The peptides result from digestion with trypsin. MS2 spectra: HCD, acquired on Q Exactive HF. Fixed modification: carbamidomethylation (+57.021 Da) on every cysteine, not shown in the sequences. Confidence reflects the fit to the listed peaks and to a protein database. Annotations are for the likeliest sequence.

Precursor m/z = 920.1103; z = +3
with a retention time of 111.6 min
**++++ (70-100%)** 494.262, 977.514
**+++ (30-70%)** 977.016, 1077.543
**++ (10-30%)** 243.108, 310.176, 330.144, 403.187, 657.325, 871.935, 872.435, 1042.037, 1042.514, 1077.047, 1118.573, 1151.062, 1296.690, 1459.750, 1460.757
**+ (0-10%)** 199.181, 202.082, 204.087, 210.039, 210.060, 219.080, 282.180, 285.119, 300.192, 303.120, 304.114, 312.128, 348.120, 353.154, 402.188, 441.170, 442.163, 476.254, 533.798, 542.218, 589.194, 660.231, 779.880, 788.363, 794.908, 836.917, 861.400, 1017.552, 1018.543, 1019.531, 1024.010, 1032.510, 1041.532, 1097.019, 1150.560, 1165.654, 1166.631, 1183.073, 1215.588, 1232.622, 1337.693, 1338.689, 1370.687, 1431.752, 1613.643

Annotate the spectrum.
ion	m/z
b3	243.108
internal PIA	282.180
y2	310.176
b4-H2O	312.128
b4	330.144
internal EM[Oxidation]A	348.120
b5-H2O	441.170
b5-NH3	442.163
y4-H2O	476.254
y4	494.262
b6-CH4SO	542.218
b6-NH3	589.194
y5	657.325
b7-NH3	660.231
y13²⁺	779.880
y6	788.363
y15²⁺	871.935
y15²⁺+i	872.435
y17²⁺	977.016
y17²⁺+i	977.514
y18²⁺	1041.532
y19²⁺	1077.047
y19²⁺+i	1077.543
y20-CH4SO²⁺	1118.573
y20²⁺	1150.560
y20²⁺+i	1151.062

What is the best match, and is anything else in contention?
AGNSEM[Oxidation]AEPIAIRPTSETVMYPSYK
ID confidence: 99%